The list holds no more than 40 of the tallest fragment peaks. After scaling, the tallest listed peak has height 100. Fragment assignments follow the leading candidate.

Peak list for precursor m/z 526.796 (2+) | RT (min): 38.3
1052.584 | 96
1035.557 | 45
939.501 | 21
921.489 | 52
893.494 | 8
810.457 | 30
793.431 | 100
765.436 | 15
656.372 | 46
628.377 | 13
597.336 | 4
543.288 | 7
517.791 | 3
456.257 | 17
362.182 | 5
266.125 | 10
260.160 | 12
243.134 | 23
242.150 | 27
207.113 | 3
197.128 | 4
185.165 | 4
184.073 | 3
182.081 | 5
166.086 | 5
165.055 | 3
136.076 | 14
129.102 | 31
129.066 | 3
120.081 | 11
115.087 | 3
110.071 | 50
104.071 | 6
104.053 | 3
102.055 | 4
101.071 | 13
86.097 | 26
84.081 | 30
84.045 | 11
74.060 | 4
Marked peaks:
y2 +QL	260.160
y5 +SIH	597.336
b4	456.257
b5 +S	543.288
b6 +I	656.372
b7 +H	793.431
b8 +Q	921.489
y2-18	242.150
y2-17	243.134
a6	628.377
a7	765.436
a8	893.494
parent-18(2+)	517.791
parent	1052.584
int. HQ	266.125
imm Q-17	84.045
imm L/I	86.097
imm Q	101.071
imm H	110.071
Putative peptide: RAIDSIHQL
Match probability: 99%
Could also be: none close
Modifications: none; Elemental formula: C45H77N15O14; Calculated monoisotopic mass: 1051.5774 Da; Intensity explained: 69%; Bond coverage: 5 of 8; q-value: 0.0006; From protein: Histone-lysine N-methyltransferase, H3 lysine-79 specific (DOT1L, Q8TEK3); Species: Homo sapiens

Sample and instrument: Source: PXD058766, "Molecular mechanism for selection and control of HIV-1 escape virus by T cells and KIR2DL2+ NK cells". Organisms in this study: Homo sapiens and Human immunodeficiency virus 1. Experimental condition: strain: CD4.221-C*12:02; material: B lymphoblastoid cells; treatment: HIV-1 NL4-3 PolV472A infection; genotype: virus Pol V472A mutant; time: 3 days post infection; extract: HLA class I peptides (W6/32 immunoprecipitation); fraction: odd fraction pool. Undigested sample; no protease applied. Mass spectrometer: Q Exactive HF.